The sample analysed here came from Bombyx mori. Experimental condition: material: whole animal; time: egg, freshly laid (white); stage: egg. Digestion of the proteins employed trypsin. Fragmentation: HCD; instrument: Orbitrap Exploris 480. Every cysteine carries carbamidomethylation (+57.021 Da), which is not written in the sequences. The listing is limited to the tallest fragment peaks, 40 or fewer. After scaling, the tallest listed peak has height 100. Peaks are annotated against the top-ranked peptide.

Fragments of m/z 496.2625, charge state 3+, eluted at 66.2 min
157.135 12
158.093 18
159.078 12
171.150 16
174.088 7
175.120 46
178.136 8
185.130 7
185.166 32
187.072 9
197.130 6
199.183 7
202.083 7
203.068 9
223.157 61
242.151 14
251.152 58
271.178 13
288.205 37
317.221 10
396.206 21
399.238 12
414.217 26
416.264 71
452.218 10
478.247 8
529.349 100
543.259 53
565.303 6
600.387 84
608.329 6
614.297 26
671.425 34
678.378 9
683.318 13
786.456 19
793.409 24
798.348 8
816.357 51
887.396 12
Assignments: y1 +R = 175.120; y2 +L = 288.205; y3 +Q = 416.264; y4 +L = 529.349; y5 +A = 600.387; y6 +A = 671.425; y7 +D = 786.456; b2 +HI = 251.152; b3 +Y = 414.217; b4 +E = 543.259; b5 +A = 614.297; b7 +SD = 816.357; b8 +A = 887.396; y1-NH3 = 158.093; y2-NH3 = 271.178; y3-NH3 = 399.238; b3-H2O = 396.206; b6-H2O = 683.318; b7-H2O = 798.348; a2 = 223.157; int AL-CO = 157.135; int AS = 159.078; int AL = 185.130; int DA = 187.072; int SD = 203.068; int LQ = 242.151
Interpretation: HIYEASDAALQLR
Certainty: 0.99
Matched intensity: 84%
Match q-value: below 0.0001
Measured neutral mass: 1485.766 Da
Residues the ladder does not order: H1-I2